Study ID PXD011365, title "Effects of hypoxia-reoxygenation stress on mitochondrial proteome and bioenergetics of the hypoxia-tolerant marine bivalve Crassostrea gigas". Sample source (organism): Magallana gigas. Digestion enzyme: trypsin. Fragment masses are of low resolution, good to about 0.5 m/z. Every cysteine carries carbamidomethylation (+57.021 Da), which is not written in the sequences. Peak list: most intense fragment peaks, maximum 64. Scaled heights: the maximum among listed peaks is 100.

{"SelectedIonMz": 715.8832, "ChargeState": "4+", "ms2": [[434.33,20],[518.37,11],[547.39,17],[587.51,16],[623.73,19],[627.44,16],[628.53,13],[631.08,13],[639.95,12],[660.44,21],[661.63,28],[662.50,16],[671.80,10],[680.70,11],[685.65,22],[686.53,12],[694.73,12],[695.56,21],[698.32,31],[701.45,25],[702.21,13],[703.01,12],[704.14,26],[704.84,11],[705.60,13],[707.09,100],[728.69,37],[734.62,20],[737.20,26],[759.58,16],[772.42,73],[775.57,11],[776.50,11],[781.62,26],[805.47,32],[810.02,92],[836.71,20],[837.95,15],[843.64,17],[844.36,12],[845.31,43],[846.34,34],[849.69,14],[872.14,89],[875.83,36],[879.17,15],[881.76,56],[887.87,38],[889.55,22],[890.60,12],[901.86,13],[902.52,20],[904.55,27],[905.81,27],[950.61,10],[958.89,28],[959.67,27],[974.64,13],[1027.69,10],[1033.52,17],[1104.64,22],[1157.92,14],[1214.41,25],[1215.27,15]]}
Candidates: {"TVNPALDLHIVSPDPSTEQSVILWTK": "99%"}
Calculated mass: 2859.5018 Da | Explained intensity: 15% | Source protein: Small ribosomal subunit protein mS31 (A0A8W8JDX6) | Organism: Magallana gigas | Observed mass: 2859.504 Da
Fragment assignments:
  434.33 y_3+
  547.39 y_4+
  587.51 b_11++
  631.08 b_12++
  660.44 y_5+
  737.20 b_14++
  759.58 y_6+
  844.36 y_15++
  887.87 y_24+++
  950.61 y_17++
  974.64 y_8+
  1157.92 b_22++
  1214.41 b_23++